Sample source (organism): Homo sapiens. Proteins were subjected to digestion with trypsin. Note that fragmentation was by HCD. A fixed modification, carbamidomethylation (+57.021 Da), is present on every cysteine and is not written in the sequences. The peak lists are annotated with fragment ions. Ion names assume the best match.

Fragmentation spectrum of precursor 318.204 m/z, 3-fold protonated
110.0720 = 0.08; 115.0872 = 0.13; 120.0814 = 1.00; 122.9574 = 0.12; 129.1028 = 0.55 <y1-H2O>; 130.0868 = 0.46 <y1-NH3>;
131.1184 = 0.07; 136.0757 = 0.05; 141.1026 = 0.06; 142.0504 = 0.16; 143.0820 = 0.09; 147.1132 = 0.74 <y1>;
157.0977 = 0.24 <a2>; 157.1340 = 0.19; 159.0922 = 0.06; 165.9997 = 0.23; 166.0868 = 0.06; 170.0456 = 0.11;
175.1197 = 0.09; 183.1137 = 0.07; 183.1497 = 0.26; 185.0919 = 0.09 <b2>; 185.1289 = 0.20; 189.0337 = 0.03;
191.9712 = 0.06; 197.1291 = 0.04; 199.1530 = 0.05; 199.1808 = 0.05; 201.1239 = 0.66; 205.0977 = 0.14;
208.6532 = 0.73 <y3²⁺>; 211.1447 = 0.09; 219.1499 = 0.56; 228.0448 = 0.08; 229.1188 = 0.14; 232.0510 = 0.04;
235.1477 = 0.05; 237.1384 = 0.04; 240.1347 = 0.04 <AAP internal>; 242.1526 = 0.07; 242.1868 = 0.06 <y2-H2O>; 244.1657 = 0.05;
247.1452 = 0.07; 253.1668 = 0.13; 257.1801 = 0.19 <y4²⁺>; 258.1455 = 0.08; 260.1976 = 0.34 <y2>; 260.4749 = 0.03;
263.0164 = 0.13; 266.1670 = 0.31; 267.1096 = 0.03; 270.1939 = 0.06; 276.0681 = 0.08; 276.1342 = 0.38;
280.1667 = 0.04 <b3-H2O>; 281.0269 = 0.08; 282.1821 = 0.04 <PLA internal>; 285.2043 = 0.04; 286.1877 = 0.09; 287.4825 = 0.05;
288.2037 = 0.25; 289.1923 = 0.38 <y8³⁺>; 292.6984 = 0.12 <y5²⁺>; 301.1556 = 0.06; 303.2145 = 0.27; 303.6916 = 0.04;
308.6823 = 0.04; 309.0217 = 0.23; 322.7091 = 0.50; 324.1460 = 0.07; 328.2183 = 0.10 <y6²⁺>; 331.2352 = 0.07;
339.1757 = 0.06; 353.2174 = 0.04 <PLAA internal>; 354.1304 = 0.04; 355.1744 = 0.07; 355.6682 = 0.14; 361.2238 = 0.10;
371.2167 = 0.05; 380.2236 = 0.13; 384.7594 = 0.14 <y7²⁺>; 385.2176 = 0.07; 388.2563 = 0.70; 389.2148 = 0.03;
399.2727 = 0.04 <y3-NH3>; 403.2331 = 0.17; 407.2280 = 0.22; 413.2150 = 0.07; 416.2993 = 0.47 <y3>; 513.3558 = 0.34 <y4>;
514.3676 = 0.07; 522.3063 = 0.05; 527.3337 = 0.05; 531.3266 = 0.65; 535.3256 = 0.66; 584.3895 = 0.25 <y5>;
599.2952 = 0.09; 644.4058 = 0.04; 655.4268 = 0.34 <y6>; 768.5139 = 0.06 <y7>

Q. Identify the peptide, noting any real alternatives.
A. SPLAAPRIK (99%)